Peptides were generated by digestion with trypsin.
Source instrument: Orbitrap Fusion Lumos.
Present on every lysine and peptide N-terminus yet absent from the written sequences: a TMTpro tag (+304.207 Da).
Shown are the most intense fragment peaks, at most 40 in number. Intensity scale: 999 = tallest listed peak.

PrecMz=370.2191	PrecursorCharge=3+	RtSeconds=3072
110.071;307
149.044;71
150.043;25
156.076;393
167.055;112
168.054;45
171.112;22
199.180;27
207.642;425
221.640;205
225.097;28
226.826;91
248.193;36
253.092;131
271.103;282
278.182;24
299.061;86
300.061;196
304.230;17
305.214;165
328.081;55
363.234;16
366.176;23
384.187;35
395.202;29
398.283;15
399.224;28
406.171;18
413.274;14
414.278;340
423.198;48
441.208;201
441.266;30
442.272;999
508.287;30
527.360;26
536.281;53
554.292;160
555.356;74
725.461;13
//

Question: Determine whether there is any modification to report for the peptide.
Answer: No, there is none to report.

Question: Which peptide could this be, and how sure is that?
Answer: HILGLDH
Posterior probability: 99%
Other possibilities: n/a

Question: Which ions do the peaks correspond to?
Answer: 110.071: imm. H; 156.076: y1; 171.112: internal-LG; 221.640: b1^2+; 253.092: y2-18; 271.103: y2; 278.182: b2^2+; 305.214: whole tag; 363.234: b4^2+; 366.176: y3-18; 384.187: y3; 399.224: internal-LGLD; 414.278: a1; 423.198: y4-18; 441.208: y4; 442.272: b1; 527.360: a2; 536.281: y5-18; 554.292: y5; 555.356: b2; 725.461: b4

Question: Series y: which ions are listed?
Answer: y1, y2, y3, y4 and y5.